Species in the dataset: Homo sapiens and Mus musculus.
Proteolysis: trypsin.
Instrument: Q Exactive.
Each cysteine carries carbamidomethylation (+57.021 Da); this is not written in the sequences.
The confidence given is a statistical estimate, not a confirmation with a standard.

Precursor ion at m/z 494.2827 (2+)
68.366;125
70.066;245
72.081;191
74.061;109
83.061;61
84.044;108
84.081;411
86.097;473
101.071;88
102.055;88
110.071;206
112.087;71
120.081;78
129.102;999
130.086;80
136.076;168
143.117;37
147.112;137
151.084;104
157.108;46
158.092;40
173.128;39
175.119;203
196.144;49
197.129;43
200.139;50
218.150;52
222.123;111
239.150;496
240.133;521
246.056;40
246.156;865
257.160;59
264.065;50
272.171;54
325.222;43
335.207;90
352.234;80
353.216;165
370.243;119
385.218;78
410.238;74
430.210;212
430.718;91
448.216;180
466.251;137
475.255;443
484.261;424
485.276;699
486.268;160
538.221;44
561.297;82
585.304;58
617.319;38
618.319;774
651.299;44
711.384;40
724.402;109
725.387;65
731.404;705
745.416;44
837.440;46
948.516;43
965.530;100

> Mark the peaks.
246.156  y2
618.319  y6
731.404  y7
485.276  parent-H2O^2
240.133  b2-NH3
239.150  b2-H2O
86.097  immonium L/I
84.081  immonium K-NH3
175.119  y1
448.216  y4
353.216  b3-NH3
370.243  b3
724.402  b7-H2O
84.044  immonium Q-NH3
101.071  a1
561.297  y5
352.234  b3-H2O
410.238  b4-NH3
112.087  immonium R-NH3
725.387  b7-NH3
257.160  b2
157.108  y1-H2O
158.092  y1-NH3

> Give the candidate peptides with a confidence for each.
1. QKIGLSDAR (99%)

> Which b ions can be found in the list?
b2 and b3.

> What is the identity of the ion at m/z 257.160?
The peak at m/z 257.160 is the ion b2, which here means the first 2 residues (QK), charge 1+.